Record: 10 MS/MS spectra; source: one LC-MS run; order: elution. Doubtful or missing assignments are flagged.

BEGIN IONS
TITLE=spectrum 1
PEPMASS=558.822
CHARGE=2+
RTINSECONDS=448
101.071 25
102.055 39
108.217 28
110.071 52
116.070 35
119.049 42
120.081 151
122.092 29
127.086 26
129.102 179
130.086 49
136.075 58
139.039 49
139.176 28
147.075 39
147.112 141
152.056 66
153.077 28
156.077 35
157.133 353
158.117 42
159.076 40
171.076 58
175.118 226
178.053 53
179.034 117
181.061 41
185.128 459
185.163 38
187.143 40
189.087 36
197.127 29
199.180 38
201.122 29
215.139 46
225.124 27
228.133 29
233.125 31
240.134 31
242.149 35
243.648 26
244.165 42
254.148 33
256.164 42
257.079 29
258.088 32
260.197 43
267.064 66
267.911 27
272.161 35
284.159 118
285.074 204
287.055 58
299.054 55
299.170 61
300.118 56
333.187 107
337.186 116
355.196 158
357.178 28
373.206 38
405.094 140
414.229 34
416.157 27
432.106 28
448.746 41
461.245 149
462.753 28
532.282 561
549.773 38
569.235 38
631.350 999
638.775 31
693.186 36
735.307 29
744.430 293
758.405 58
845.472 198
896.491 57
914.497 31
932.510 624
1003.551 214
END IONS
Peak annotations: 175.118 [y1], 333.187 [y3], 461.245 [y4], 532.282 [y5], 631.350 [y6], 744.430 [y7], 932.510 [y9], 1003.551 [y10], 185.128 [b2], 272.161 [b3], 373.206 [b4], 914.497 [y9-H2O], 254.148 [b3-H2O], 355.196 [b4-H2O], 157.133 [a2], 244.165 [a3], 159.076 [int. AS], 171.076 [int. ST-H2O], 187.143 [int. TI-CO], 189.087 [int. ST], 197.127 [int. TI-H2O], 215.139 [int. TI], 299.170 [int. VAQ], 101.071 [immonium Q]
Putative peptide: IASTIVAQSAR (prob. 0.99)
Taxon: Dictyostelium discoideum
Order taken from the database: S9-A10

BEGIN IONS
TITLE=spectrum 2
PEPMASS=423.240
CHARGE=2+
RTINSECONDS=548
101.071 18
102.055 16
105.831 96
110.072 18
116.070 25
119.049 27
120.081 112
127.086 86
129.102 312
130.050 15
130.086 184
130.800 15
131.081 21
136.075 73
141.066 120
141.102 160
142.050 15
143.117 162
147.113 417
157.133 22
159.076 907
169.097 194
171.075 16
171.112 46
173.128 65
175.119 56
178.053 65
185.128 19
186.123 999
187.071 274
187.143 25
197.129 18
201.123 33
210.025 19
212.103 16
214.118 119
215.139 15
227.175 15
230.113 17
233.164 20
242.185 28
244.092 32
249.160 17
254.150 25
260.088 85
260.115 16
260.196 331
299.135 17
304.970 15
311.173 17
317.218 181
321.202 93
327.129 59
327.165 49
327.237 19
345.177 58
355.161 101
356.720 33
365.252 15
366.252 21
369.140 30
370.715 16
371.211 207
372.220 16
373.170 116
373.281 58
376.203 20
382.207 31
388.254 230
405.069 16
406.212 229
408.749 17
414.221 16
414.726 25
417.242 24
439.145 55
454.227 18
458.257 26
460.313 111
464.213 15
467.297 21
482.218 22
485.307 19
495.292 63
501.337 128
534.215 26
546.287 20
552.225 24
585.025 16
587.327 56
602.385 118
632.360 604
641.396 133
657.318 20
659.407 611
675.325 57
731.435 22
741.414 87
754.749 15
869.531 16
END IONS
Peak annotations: 147.113 [y1], 260.196 [y2], 317.218 [y3], 388.254 [y4], 501.337 [y5], 602.385 [y6], 659.407 [y7], 187.071 [b2], 244.092 [b3], 129.102 [y1-H2O], 130.086 [y1-NH3], 242.185 [y2-H2O], 641.396 [y7-H2O], 321.202 [y7-H2O(2+)], 356.720 [y8-H2O(2+)], 327.129 [b4-H2O], 159.076 [a2], 414.726 [precursor-NH3(2+)], 212.103 [int. AGT-H2O], 230.113 [int. AGT]
Putative peptide: DAGTIAGLK (prob. 0.99)
Taxon: Dictyostelium discoideum
Order taken from the database: D1-A2

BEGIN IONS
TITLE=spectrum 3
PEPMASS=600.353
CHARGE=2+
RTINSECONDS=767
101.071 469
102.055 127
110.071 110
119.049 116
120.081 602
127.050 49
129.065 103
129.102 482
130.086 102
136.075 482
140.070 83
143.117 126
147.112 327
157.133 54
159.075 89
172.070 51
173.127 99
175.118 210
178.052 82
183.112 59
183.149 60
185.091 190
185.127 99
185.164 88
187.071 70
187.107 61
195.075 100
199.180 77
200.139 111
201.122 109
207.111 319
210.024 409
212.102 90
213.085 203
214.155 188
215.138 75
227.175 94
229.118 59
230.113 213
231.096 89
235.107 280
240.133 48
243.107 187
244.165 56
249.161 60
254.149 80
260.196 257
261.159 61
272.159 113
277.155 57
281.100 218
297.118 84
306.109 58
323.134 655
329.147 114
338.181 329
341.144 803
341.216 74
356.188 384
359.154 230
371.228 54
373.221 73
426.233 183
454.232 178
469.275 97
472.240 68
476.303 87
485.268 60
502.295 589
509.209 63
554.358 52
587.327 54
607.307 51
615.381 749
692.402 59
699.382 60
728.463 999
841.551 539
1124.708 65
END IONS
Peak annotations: 147.112 [y1], 260.196 [y2], 502.295 [y4], 615.381 [y5], 728.463 [y6], 841.551 [y7], 231.096 [b2], 359.154 [b3], 472.240 [b4], 129.102 [y1-H2O], 130.086 [y1-NH3], 371.228 [y3-NH3], 485.268 [y4-NH3], 213.085 [b2-H2O], 341.144 [b3-H2O], 454.232 [b4-H2O], 102.055 [a1], 341.216 [int. LIN], 356.188 [int. INQ], 469.275 [int. LINQ], 101.071 [immonium Q]
Putative peptide: ETQILINQLK (prob. 0.99)
Taxon: Dictyostelium discoideum
Order taken from the database: E1-T2, N7-Q8

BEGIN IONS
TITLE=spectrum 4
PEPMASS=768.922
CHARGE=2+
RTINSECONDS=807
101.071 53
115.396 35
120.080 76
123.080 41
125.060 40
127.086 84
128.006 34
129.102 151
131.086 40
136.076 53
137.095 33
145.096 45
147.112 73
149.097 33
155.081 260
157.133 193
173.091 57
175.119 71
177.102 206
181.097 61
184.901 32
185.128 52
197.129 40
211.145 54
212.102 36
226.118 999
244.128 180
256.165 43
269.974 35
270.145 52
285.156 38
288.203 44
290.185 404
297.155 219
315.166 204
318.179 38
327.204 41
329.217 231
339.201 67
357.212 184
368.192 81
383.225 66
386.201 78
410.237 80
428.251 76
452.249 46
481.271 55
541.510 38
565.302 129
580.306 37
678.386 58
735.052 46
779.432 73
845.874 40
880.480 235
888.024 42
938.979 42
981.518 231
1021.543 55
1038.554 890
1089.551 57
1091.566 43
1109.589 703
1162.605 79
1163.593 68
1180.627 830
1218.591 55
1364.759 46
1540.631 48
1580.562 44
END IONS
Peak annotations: 175.119 [y1], 288.203 [y2], 565.302 [y4], 678.386 [y5], 779.432 [y6], 880.480 [y7], 981.518 [y8], 1038.554 [y9], 1109.589 [y10], 1180.627 [y11], 1364.759 [y13], 173.091 [b2], 244.128 [b3], 357.212 [b4], 428.251 [b5], 1021.543 [y9-NH3], 1091.566 [y10-H2O], 1162.605 [y11-H2O], 1163.593 [y11-NH3], 155.081 [b2-H2O], 226.118 [b3-H2O], 339.201 [b4-H2O], 410.237 [b5-H2O], 481.271 [b6-H2O], 145.096 [a2], 329.217 [a4], 157.133 [int. AI-CO], 185.128 [int. AI], 256.165 [int. AIA], 327.204 [int. AIAA], 136.076 [immonium Y]
Putative peptide: ATAIAAGTTTINYIR (prob. 0.99)
Taxon: Dictyostelium discoideum
Order taken from the database: A1-T2, N12-Y13

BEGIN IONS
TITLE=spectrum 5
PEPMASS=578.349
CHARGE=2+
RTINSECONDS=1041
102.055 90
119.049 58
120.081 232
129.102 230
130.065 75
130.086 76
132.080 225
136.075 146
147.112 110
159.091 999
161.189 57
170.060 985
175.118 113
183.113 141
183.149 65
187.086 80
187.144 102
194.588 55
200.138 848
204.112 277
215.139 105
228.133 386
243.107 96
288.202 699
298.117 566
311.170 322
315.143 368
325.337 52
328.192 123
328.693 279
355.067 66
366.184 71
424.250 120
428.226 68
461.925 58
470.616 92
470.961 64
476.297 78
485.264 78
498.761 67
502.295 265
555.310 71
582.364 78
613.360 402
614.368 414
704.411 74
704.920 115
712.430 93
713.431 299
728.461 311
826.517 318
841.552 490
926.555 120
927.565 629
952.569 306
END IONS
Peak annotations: 147.112 [y1], 502.295 [y4], 728.461 [y6], 841.552 [y7], 315.143 [b2], 428.226 [b3], 129.102 [y1-H2O], 130.086 [y1-NH3], 485.264 [y4-NH3], 952.569 [y8-NH3], 298.117 [b2-NH3], 159.091 [immonium W]
Putative peptide: WQLLLNQIK (prob. 0.75)

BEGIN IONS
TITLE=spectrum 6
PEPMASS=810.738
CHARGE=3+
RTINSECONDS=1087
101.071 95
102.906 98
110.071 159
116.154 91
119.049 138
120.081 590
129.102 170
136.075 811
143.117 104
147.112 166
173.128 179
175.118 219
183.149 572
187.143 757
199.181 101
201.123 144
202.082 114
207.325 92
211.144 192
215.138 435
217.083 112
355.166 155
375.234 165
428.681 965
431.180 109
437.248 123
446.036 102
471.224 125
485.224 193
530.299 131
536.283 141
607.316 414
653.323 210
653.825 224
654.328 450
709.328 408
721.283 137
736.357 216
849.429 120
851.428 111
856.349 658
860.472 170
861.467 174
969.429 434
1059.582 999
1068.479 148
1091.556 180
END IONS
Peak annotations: 147.112 [y1], 536.283 [y5], 607.316 [y6], 736.357 [y7], 1059.582 [y10], 530.299 [y10(2+)], 709.328 [b6], 355.166 [b6(2+)], 856.349 [b7], 428.681 [b7(2+)], 969.429 [b8], 485.224 [b8(2+)], 129.102 [y1-H2O], 201.123 [y2-NH3], 183.149 [int. PI-CO], 211.144 [int. PI], 217.083 [int. ES], 101.071 [immonium Q], 110.071 [immonium H], 120.081 [immonium F]
Putative peptide: HSQVEQM(ox)IVESSPILEAFGNAK (prob. 0.90)
Taxon: Dictyostelium discoideum
Order taken from the database: H1-Q6, V9-S12, P13-L15, F18-A21

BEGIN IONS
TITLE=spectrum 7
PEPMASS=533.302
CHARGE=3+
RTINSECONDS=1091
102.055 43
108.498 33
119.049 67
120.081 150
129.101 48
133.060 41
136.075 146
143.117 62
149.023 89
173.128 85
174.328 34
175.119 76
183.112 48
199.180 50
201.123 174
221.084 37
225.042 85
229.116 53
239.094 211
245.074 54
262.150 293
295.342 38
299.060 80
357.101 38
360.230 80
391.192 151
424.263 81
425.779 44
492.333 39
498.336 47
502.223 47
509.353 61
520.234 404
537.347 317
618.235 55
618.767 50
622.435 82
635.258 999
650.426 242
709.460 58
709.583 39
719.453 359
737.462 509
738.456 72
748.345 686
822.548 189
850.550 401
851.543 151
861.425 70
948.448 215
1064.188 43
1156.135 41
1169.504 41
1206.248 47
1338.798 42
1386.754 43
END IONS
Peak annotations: 175.119 [y1], 262.150 [y2], 391.192 [y3], 520.234 [y4], 635.258 [y5], 748.345 [y6], 861.425 [y7], 948.448 [y8], 424.263 [b4], 537.347 [b5], 650.426 [b6], 737.462 [b7], 850.550 [b8], 425.779 [b8(2+)], 502.223 [y4-H2O], 618.235 [y5-NH3], 719.453 [b7-H2O], 360.230 [b7-H2O(2+)], 509.353 [a5], 622.435 [a6], 822.548 [a8], 173.128 [int. LS-CO], 183.112 [int. LS-H2O], 201.123 [int. LS], 229.116 [int. LD], 245.074 [int. DE], 102.055 [immonium E]
Putative peptide: RPLGILSLLDEESR (prob. 0.99)
Taxon: Dictyostelium discoideum
Order taken from the database: R1-G4

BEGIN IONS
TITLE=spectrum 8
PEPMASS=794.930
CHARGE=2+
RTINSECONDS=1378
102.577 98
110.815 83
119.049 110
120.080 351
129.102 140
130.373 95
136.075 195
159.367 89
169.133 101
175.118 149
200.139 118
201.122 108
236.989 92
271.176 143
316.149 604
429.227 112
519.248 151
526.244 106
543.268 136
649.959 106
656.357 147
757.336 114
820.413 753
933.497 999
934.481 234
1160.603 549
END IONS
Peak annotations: 175.118 [y1], 519.248 [y4], 820.413 [y7], 933.497 [y8], 1160.603 [y10], 316.149 [b3], 429.227 [b4], 543.268 [b5], 656.357 [b6], 526.244 [b5-NH3], 201.122 [int. IS]
Putative peptide: SDLLNIISTLSQER (prob. 0.99)
Taxon: Dictyostelium discoideum
Order taken from the database: S1-L3, S8-L10, S11-E13

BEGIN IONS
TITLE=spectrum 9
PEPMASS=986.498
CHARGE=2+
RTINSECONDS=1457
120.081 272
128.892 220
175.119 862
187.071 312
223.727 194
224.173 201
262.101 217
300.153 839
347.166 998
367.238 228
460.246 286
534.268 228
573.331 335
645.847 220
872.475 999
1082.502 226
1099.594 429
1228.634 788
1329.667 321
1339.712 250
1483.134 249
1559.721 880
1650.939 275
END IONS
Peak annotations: 175.119 [y1], 347.166 [y3], 460.246 [y4], 573.331 [y5], 872.475 [y8], 1099.594 [y10], 1228.634 [y11], 1329.667 [y12], 1559.721 [y14], 187.071 [b2], 300.153 [b3], 1082.502 [b10-H2O]
Putative peptide: EGIIDDTENLGEILLGDR (prob. 0.99)
Taxon: Dictyostelium discoideum
Order taken from the database: E1-G2, N9-L10, G11-I13, G16-D17

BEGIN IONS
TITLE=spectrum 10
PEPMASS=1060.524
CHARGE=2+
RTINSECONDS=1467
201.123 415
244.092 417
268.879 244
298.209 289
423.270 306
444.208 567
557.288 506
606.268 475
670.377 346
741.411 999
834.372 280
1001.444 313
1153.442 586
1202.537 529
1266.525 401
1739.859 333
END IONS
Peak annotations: 606.268 [y5], 834.372 [y7], 201.123 [b2], 444.208 [b4], 557.288 [b5], 670.377 [b6], 741.411 [b7], 244.092 [int. QD], 298.209 [int. IIA]
Putative peptide: SLQDIIAILGM(ox)DDLSEDQK (prob. 0.90)
Taxon: Dictyostelium discoideum
Order taken from the database: S1-L2, Q3-D4, I8-D12, D13-L14, S15-K19

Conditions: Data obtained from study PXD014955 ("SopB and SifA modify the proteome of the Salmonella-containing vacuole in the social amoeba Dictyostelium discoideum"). Species listed for the study: Dictyostelium discoideum and Salmonella enterica subsp. enterica serovar Typhimurium str. 14028S. The sample: fraction: gel slice 2. Proteolytic enzyme: trypsin. Recorded with HCD fragmentation (instrument: Q Exactive).